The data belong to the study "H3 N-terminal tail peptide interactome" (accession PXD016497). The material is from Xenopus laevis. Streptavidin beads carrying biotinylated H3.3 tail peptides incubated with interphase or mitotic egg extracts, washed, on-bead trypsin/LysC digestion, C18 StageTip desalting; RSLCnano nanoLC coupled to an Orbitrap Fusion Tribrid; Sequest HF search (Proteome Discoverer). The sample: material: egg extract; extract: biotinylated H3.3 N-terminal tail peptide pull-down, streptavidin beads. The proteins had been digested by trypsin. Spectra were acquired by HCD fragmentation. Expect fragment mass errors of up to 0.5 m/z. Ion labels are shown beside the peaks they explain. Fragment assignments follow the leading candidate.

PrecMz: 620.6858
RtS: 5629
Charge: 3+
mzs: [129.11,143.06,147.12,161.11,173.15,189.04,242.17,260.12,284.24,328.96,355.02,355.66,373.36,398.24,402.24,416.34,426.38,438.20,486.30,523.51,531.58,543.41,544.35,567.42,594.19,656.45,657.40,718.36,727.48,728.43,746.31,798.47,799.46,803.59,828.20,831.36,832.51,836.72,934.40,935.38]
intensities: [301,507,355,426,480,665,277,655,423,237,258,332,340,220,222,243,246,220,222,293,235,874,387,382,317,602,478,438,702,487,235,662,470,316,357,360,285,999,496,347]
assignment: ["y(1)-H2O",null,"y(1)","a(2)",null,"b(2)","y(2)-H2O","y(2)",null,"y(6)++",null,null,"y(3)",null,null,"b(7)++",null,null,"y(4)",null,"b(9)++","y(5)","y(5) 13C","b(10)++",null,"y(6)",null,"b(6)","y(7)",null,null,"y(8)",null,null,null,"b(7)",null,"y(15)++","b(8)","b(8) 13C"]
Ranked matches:
  STPREFLCQAALGLILK (secure)
Modifications: none
Calculated mass: 1859.0339 Da
Intensity explained: 62%
Cleavages seen: 12 of 16
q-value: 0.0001
Source protein: Methylcrotonoyl-CoA carboxylase subunit alpha, mitochondrial (mccc1.S, Q6GMB7)
Location: 496-512
Species: Xenopus laevis
Precursor neutral mass: 1859.036 Da
Order taken from the database: S1-T2, P3-F6